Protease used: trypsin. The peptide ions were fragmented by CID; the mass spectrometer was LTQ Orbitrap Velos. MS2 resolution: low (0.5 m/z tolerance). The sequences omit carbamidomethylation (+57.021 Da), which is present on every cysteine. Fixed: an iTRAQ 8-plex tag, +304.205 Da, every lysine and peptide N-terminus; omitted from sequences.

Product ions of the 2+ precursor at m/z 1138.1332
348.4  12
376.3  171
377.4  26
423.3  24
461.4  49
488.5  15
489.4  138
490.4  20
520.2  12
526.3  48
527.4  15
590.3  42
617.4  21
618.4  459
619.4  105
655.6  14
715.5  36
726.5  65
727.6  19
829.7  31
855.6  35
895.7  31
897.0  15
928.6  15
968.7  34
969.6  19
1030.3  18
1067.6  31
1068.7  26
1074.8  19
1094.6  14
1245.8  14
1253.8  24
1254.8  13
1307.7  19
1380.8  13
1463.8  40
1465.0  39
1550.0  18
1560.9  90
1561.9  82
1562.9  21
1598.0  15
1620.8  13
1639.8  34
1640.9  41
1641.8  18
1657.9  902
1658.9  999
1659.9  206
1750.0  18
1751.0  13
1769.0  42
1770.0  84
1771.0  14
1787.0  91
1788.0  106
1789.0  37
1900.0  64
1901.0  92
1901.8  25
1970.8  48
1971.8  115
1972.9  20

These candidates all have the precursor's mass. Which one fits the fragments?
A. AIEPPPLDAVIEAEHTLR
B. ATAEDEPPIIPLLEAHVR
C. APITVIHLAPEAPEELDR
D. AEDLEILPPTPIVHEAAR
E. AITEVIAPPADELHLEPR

Answer: A, AIEPPPLDAVIEAEHTLR.

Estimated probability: 99%
Marked peaks: 1658.9 y15 isotope | 1657.9 y15 | 618.4 b3 | 376.3 b1 | 489.4 b2 | 1788.0 y16 isotope | 619.4 b3 isotope | 1901.0 y17 isotope | 1787.0 y16 | 1560.9 y14 | 1770.0 y16-NH3 | 1561.9 y14 isotope | 726.5 y6 | 1900.0 y17 | 461.4 a2 | 526.3 y4 | 1769.0 y16-H2O | 590.3 a3 | 1640.9 y15-NH3 | 1463.8 y13 | 715.5 b4 | 855.6 y7 | 968.7 y8 | 1639.8 y15-H2O | 1067.6 y9 | 829.7 y15++ | 1068.7 y9 isotope | 377.4 b1 isotope | 1253.8 y11 | 490.4 b2 isotope | 727.6 y6 isotope | 969.6 y8 isotope | 1641.8 y15-NH3 isotope | 1550.0 b12 | 1750.0 b14 | 527.4 y4 isotope | 1771.0 y16-NH3 isotope | 1254.8 y11 isotope | 1751.0 b14 isotope